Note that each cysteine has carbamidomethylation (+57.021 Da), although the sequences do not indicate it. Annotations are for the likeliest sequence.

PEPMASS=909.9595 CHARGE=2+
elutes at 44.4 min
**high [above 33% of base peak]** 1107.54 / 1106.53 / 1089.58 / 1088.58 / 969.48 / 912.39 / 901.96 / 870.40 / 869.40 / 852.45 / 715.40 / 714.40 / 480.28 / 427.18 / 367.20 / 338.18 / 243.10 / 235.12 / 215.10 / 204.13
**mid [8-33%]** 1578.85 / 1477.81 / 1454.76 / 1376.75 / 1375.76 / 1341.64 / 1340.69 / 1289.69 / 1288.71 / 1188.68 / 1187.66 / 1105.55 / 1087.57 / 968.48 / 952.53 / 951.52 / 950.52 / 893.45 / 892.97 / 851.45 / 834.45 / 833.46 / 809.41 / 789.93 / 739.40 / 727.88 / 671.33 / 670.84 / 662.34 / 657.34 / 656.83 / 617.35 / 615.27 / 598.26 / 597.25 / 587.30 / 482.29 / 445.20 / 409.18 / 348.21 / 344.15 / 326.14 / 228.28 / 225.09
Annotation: 204.13: y2 +GK, 367.20: y3 +Y, 480.28: y4 +L, 617.35: y5 +H, 714.40: y6 +P, 851.45: y7 +H, 950.52: y8 +V, 1087.57: y9 +H, 243.10: b2 +[+42.0106]-AE, 344.15: b3 +T, 445.20: b4 +T, 869.40: b8, 968.48: b9 +V, 225.09: b2-H2O, 326.14: b3-H2O, 427.18: b4-H2O, 615.27: b6-H2O, 215.10: a2, 338.18: internal-TVH, 348.21: internal-PHL
Best match: [+42.0106]-AETTSTVHVHPHLYGK (confidence 0.85) / anything else (confidence 0.15)
Elemental formula: C81H123N23O25
Observed mass: 1817.904 Da

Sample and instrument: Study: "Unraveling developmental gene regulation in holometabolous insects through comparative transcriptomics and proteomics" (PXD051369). The origin of the sample is Bombyx mori. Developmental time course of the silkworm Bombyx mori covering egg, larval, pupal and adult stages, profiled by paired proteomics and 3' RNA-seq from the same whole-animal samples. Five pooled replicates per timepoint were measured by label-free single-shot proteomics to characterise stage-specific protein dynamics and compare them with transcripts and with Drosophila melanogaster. Conditions of this sample: material: whole animal; time: egg, freshly laid (white); stage: egg. Proteins were proteolysed with trypsin. Peptides were fragmented with HCD and the spectra were recorded on Orbitrap Exploris 480.